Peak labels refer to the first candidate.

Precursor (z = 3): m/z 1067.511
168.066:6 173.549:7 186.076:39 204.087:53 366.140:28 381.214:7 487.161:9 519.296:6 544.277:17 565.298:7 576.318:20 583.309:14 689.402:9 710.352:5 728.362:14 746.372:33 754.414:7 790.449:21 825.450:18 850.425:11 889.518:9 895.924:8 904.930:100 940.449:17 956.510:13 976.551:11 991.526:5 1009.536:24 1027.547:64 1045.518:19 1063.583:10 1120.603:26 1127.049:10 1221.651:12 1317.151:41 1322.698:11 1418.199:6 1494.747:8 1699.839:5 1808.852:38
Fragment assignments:
519.296  y4
576.318  y5 +G
689.402  y6 +L
790.449  y7 +T
889.518  y8 +V
976.551  y9 +S
1063.583  y10 +S
1120.603  y11 +G
1221.651  y12 +T
1322.698  y13 +T
1494.747  y15 +GD
1808.852  y18 +PGC(cam)
904.930  y18++
940.449  y19++ +A
1045.518  y21++ +PL
1127.049  y22++ +Y
1317.151  y26++
583.309  b6
746.372  b7 +Y
956.510  b9 +PL
1027.547  b10 +A
895.924  y18-H2O++
565.298  b6-H2O
728.362  b7-H2O
1009.536  b10-H2O
168.066  HexNAc-2H2O
186.076  HexNAc-H2O
204.087  HexNAc
366.140  HexHexNAc
1418.199  Y0++
381.214  internal-PPSV
487.161  internal-PGC(cam)GD
544.277  internal-PPSVY
Peptide candidates:
#1 TTPPSVYPLAPGC(cam)GDTTGSSVTLGC(cam)LVK and O-linked sugar of composition HexNAc1Hex1 (+365.132 Da), position not fixed by the fragments: 90%

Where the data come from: Organism(s): Mus musculus. Conditions of this sample: material: macrophage protein extract; treatment: LPS stimulation overnight; dose: 500 ng/ml LPS; extract: immunoprecipitation with biotinylated monoclonal antibody. Digestion was done with trypsin. The peptide ions were fragmented by HCD; the mass spectrometer was Orbitrap Fusion Lumos.